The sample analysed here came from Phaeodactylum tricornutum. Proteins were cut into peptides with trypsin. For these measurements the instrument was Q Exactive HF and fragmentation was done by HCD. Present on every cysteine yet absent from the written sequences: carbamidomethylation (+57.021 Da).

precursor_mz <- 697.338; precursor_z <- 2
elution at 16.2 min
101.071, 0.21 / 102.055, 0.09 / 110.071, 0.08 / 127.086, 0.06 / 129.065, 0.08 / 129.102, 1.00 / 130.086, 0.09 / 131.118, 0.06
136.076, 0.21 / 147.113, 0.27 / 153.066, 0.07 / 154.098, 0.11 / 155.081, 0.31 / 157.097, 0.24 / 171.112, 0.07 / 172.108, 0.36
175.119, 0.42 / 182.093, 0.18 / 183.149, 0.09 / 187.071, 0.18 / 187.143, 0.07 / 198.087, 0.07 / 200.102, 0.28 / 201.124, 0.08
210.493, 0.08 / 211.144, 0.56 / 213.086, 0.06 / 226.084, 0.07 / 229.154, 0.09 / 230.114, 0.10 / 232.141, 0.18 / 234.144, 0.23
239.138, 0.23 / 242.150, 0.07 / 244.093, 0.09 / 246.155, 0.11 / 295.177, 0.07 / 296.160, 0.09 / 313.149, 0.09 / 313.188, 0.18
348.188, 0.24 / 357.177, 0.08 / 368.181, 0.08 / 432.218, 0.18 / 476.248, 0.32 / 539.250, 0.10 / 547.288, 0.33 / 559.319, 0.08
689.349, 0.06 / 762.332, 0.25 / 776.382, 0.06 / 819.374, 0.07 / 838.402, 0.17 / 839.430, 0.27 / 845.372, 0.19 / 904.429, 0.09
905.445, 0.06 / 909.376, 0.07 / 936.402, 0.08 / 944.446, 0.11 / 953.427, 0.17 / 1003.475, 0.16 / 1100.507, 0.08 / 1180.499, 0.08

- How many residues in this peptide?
  13 residues.

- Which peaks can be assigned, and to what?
  y1 +K at 147.11, y2 +S at 234.14, y3 +N at 348.19, y5 +GA at 476.25, y6 +A at 547.29, y8 +YQ at 838.40, y9 +D at 953.43, b2 +QA at 200.10, b3 +L at 313.19, y1-H2O at 129.10, y1-NH3 at 130.09, y9-NH3 at 936.40, b2-H2O at 182.09, b3-H2O at 295.18, b3-NH3 at 296.16, b5-NH3 at 539.25, a1 at 101.07, a2 at 172.11, int LQD at 357.18, immonium Y at 136.08

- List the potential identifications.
  QALQDYQAGANSK
Probability: 0.99

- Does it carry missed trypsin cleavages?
  Missed cleavages: none.